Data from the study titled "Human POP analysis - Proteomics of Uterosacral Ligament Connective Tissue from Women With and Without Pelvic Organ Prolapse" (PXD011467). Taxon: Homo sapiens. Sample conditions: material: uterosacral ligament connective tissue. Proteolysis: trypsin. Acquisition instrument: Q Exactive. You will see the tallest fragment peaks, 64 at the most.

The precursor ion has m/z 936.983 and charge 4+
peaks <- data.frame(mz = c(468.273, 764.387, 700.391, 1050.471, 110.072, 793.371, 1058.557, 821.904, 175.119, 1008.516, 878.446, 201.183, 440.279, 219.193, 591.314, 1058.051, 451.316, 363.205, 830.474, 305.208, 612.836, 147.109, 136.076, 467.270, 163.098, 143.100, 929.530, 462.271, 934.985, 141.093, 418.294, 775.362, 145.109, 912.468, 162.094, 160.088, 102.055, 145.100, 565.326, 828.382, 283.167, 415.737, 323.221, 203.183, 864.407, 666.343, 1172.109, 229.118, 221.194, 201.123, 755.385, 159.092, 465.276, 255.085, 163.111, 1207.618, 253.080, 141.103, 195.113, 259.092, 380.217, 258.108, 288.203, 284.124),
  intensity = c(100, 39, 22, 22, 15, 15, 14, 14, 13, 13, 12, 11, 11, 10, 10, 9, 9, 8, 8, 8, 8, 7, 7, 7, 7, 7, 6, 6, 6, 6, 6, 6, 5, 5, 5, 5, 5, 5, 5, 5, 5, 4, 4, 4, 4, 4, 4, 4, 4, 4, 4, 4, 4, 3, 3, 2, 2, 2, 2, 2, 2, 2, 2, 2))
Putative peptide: [+304.2054]-YPPPAVESDAADIVFLIDSSEGVRPDGFAHIR
Match confidence: near certain, 99%
Modified residues: an iTRAQ 8-plex tag on the N-terminus
Theoretical neutral mass: 3743.9102 Da
Explained intensity: 64%
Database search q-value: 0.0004
Protein: Collagen alpha-3(VI) chain (COL6A3, P12111)
Residues: 1425-1456
Explained peaks:
mz,ion
175.119,y1
288.203,y2
700.391,y6
912.468,y8
612.836,y11 2+
764.387,y14 2+
821.904,y15 2+
878.446,y16 2+
934.985,y17 2+
1008.516,y18 2+
1058.051,y19 2+
1172.109,y21 2+
1207.618,y22 2+
468.273,b1
565.326,b2
830.474,b5
929.530,b6
755.385,y14-H2O 2+
440.279,a1
195.113,PP internal
201.123,VE-CO internal
229.118,VE internal
258.108,DAA internal
363.205,PPPA internal
462.271,PPPAV internal
591.314,PPPAVE internal
102.055,imm E
110.072,imm H
136.076,imm Y
1058.557,y19 2+ isotope